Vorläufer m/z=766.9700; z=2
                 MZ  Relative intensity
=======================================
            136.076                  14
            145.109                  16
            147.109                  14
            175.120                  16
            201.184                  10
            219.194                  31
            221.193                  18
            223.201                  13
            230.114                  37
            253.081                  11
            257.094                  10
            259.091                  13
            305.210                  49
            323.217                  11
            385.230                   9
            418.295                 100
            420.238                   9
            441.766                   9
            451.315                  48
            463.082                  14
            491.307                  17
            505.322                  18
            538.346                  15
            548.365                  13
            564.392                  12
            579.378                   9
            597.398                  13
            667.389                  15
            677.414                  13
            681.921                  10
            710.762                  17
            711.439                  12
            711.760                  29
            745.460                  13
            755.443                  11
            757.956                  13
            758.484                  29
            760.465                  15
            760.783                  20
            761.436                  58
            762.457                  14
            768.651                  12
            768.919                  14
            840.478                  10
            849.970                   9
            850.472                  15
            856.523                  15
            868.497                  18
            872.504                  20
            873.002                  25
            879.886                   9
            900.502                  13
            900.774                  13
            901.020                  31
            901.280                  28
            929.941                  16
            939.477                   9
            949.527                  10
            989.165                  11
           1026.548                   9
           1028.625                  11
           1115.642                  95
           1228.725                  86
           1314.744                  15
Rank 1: (+304.21)-ISTAILNEVLR
Estimated probability: 90%
Modified residues: an iTRAQ 8-plex tag on the N-terminus | Molecular formula: C61[13C]7H121N18[15N]O20 | Matched intensity: 32% | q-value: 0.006 | Source protein: GTPase Der (PHATRDRAFT_17172, B7FRD0) | Organism: Phaeodactylum tricornutum | Precursor neutral mass: 1531.925 Da | Order not fixed by the main ion series: T3-A4, I5-L10
Peak identities: y(1) = 175.120; intact tag = 305.210; b(1) = 418.295; b(2) = 505.322; b(4) = 677.414; precursor-H2O 2+ = 757.956; y(7) = 856.523; y(9) = 1028.625; y(10) = 1115.642; b(9)-NH3 = 1228.725

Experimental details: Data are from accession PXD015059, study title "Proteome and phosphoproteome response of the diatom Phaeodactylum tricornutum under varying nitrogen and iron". Species sampled: Phaeodactylum tricornutum. Recorded for this sample: material: cells. The protease here was trypsin. Mass spectrometer: LTQ Orbitrap Velos.